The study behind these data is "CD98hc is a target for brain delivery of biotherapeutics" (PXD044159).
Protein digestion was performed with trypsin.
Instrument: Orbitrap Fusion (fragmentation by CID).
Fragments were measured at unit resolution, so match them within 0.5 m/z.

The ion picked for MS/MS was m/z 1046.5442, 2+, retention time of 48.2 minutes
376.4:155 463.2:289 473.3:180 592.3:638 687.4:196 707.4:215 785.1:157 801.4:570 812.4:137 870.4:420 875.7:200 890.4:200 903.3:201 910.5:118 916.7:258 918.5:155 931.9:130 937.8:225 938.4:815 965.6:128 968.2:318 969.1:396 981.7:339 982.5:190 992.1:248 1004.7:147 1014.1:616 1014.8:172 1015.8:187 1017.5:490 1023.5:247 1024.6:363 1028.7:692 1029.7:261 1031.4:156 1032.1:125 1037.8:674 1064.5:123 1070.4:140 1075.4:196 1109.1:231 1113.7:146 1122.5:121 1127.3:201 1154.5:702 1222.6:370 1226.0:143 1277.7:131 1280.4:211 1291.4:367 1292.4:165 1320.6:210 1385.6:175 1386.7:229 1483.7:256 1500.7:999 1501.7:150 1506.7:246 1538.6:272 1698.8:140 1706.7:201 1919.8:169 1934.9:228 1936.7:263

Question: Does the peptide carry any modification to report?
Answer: Yes, namely a TMT 6/10/11-plex tag on the N-terminus and a TMT 6/10/11-plex tag on K14.

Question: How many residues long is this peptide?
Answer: 14 residues.

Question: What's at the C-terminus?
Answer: Residue: lysine (K).

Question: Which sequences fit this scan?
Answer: [TMT6plex]-GVSLTNHHFYDESK[TMT6plex]
Confidence in the match: firm, 99%

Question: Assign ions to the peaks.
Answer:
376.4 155 y1
463.2 289 y2
473.3 180 b3
592.3 638 y3
687.4 196 b5
707.4 215 y4
785.1 157 unknown
801.4 570 b6
812.4 137 unknown
870.4 420 y5
875.7 200 unknown
890.4 200 unknown
903.3 201 y13(2+)
910.5 118 unknown
916.7 258 unknown
918.5 155 unknown
931.9 130 unknown
937.8 225 unknown
938.4 815 b7
965.6 128 unknown
968.2 318 unknown
969.1 396 unknown
981.7 339 unknown
982.5 190 unknown
992.1 248 unknown
1004.7 147 unknown
1014.1 616 unknown
1014.8 172 unknown
1015.8 187 unknown
1017.5 490 y6
1023.5 247 unknown
1024.6 363 unknown
1028.7 692 unknown
1029.7 261 unknown
1031.4 156 unknown
1032.1 125 unknown
1037.8 674 precursor-H2O(2+)
1064.5 123 unknown
1070.4 140 unknown
1075.4 196 b8
1109.1 231 unknown
1113.7 146 unknown
1122.5 121 unknown
1127.3 201 unknown
1154.5 702 y7
1222.6 370 b9
1226.0 143 unknown
1277.7 131 unknown
1280.4 211 unknown
1291.4 367 y8
1292.4 165 y8 13C
1320.6 210 unknown
1385.6 175 b10
1386.7 229 unknown
1483.7 256 b11-NH3
1500.7 999 b11
1501.7 150 b11 13C
1506.7 246 y10
1538.6 272 unknown
1698.8 140 b13-H2O
1706.7 201 y12
1919.8 169 unknown
1934.9 228 unknown
1936.7 263 unknown

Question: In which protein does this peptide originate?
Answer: Glucosidase 2 subunit beta (PRKCSH, P14314), residues 22 to 35.